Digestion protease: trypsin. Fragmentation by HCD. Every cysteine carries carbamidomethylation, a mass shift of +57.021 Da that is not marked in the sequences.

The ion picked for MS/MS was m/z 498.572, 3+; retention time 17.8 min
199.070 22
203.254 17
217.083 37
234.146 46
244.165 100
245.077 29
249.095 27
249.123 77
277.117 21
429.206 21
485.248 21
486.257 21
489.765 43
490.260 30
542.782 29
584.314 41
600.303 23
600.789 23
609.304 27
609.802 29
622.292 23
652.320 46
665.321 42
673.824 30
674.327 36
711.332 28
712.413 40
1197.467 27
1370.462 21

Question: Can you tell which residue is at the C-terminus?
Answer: K (lysine).

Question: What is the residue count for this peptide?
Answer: The peptide has 12 residues.

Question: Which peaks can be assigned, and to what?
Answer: y2 at 234.146, y4 at 485.248, y5 at 584.314, y6 at 712.413, y10^2 at 609.304, y11^2 at 673.824, b2 at 277.117, y9-H2O^2 at 542.782, y10-H2O^2 at 600.303, y10-NH3^2 at 600.789, a2 at 249.123, y10^2 isotope at 609.802, y11^2 isotope at 674.327

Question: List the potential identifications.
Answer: FEDENFKVNHSK
Confidence: 99%

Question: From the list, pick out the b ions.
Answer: b2.